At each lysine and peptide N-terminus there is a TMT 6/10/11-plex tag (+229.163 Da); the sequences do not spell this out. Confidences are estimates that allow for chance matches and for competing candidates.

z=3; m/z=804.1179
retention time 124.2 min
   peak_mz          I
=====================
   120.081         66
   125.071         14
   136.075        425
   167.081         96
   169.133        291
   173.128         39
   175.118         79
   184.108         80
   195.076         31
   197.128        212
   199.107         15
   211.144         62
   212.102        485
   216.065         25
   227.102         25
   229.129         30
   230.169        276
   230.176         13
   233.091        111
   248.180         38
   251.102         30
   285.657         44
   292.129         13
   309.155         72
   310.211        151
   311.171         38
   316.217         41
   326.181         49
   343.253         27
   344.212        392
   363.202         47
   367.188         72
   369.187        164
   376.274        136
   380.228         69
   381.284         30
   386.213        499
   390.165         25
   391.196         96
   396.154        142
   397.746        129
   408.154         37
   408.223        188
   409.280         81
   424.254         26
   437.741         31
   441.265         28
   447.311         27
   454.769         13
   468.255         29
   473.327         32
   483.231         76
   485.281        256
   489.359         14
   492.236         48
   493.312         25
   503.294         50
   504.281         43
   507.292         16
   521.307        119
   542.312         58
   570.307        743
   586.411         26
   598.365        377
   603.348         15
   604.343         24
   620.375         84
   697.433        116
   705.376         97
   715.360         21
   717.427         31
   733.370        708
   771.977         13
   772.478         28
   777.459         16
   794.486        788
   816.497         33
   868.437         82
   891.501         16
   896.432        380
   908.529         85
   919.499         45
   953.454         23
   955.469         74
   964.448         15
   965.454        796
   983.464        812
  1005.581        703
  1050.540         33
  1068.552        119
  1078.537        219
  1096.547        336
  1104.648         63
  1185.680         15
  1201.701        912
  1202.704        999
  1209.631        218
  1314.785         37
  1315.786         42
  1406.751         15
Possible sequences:
#1 NPEYYSIIPVPNPVIVPGGR, probability 99%
Precursor error: +2.5 ppm
Bonds covered: 17 of 19
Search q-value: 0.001
Measured neutral mass: 2409.332 Da
Order not shown by the fragments: P17-G19
Peaks accounted for:
m/z 1202.70: y12 isotope
m/z 1201.70: y12
m/z 983.46: b6
m/z 965.45: b6-H2O
m/z 794.49: y8
m/z 570.31: b3
m/z 733.37: b4
m/z 1005.58: y10
m/z 386.21: y4
m/z 212.10: internal PN
m/z 136.08: Imm-Y
m/z 344.21: b1
m/z 896.43: b5
m/z 598.37: y6
m/z 1096.55: b7
m/z 169.13: internal PV-CO
m/z 230.17: cleaved tag
m/z 485.28: y5
m/z 1078.54: b7-H2O
m/z 1209.63: b8
m/z 197.13: internal PV
m/z 408.22: internal PVPN
m/z 369.19: y4-NH3
m/z 310.21: internal IPV
m/z 397.75: y8^2
m/z 521.31: internal PNPVI
m/z 1068.55: a7
m/z 697.43: y7
m/z 233.09: internal YS-H2O
m/z 705.38: a4
m/z 908.53: y9
m/z 620.38: internal PNPVIV
m/z 868.44: a5
m/z 409.28: internal PVIV
m/z 184.11: internal PN-CO
m/z 175.12: y1
m/z 955.47: a6
m/z 309.16: internal PNP
m/z 1104.65: y11
m/z 211.14: internal IP
m/z 542.31: a3
m/z 503.29: y10^2
m/z 1315.79: y13 isotope
m/z 316.22: a1
m/z 311.17: internal VPN
m/z 1314.79: y13
m/z 251.10: internal YS
m/z 468.26: y5-NH3
m/z 441.27: b2
m/z 424.25: internal NPVI
m/z 390.17: internal PEY
m/z 227.10: internal PE
m/z 604.34: internal PVPNPV
m/z 715.36: b4-H2O
m/z 777.46: y8-NH3
m/z 891.50: y9-NH3
m/z 199.11: internal PE-CO
m/z 454.77: y9^2

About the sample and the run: Taxonomy: Drosophila melanogaster. Protease: trypsin. Note that the data were acquired on Orbitrap Fusion with HCD fragmentation.